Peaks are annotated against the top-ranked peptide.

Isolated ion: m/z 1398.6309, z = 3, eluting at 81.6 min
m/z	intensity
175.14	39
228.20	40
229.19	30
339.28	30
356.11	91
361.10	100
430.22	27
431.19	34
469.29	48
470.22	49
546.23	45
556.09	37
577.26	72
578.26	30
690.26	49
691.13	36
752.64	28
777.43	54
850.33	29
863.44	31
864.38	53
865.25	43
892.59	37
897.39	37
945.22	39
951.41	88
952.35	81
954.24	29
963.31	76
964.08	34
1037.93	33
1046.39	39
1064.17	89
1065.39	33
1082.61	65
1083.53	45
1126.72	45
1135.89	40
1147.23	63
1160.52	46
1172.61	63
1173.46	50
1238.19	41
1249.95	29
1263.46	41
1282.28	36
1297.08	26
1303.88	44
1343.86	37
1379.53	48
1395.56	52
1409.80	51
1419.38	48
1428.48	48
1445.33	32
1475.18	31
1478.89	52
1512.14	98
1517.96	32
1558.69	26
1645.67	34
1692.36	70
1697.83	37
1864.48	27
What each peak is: 175.14 = y1; 228.20 = b2; 356.11 = b3; 361.10 = y2; 469.29 = b4; 556.09 = b5; 577.26 = y4; 578.26 = y4 isotope; 690.26 = y5; 777.43 = y6; 864.38 = y7; 897.39 = b8; 951.41 = y8; 1135.89 = y21++; 1249.95 = b23++; 1343.86 = y25++; 1379.53 = y12; 1395.56 = b12
Possible identities:
  LNQLSNQVDNLRLADNDSDGSPMDSDGEELSSSISEWR (confidence 0.99)
Mods: none
Molecular formula: C170H269N51O71S
Precursor mass error: -0.4 ppm
Matched intensity: 32%
Backbone bonds with an ion: 17 of 37
Order not shown by the fragments: L1-N2, N6-V8, D9-R12, A14-D17, S18-M23, D24-D26, G27-L30, S35-E36

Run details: Proteins were digested with trypsin. Instrument: Orbitrap Fusion; fragmentation: HCD. Fragment m/z values are accurate only to about 0.5.